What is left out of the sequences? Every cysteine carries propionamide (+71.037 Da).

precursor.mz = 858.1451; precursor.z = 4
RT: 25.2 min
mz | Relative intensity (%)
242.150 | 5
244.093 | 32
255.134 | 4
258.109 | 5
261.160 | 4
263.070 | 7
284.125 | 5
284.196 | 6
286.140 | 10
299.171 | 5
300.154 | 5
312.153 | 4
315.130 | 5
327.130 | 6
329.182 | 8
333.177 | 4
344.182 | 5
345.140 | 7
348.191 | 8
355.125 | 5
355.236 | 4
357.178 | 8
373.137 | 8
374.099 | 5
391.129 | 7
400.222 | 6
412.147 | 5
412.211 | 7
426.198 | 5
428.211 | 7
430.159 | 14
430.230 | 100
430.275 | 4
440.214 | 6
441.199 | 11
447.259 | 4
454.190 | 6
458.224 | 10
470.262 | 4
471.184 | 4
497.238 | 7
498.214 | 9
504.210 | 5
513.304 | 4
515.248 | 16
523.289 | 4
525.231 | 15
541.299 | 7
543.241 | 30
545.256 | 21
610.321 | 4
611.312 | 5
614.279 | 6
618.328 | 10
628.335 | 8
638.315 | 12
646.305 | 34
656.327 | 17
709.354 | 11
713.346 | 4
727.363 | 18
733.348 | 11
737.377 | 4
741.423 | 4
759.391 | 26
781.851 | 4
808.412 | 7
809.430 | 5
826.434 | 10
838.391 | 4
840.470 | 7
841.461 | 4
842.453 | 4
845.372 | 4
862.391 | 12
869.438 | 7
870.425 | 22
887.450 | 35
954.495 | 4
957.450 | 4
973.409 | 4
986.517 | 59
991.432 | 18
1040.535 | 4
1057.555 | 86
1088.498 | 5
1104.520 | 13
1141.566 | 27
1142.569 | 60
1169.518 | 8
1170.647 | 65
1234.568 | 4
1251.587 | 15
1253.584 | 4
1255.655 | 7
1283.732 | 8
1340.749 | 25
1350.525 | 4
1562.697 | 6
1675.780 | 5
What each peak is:
ion	m/z
y3+	348.191
y4+	447.259
y6+	618.328
y7+	733.348
y8+	862.391
y9+	991.432
y10+	1104.520
y11+	1251.587
y22+++	845.372
b14+	1562.697
b14++	781.851
b15+	1675.780
b15++	838.391
y4-NH3+	430.230
y9-H2O+	973.409
y11-NH3+	1234.568
Ranking:
- IVTNYFSAHDNDANLQM[Oxidation]DIFLEEDGNVNSK, probability 90%
PTMs: oxidation on M17
Chemical formula: C147H221N39O54S
Calculated mass: 3428.5467 Da
Protein match: Coagulation factor XIII A chain (F13A1, P00488)
Protein positions: 335-364
Taxon: Homo sapiens
Measured neutral mass: 3428.551 Da
Stretches of unproven order: I1-A8, H9-N14, Q16-I19, G25-N26, N28-K30

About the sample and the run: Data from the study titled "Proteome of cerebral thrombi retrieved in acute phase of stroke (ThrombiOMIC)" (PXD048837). Sample source (organism): Homo sapiens. Sample details: material: cerebral thrombus; clinical group: acute ischemic stroke with large vessel occlusion; treatment: mechanical thrombectomy; extract: gel portion 130-40 kDa, in-gel tryptic digest. Proteins were subjected to digestion with trypsin. Measured on Q Exactive (HCD).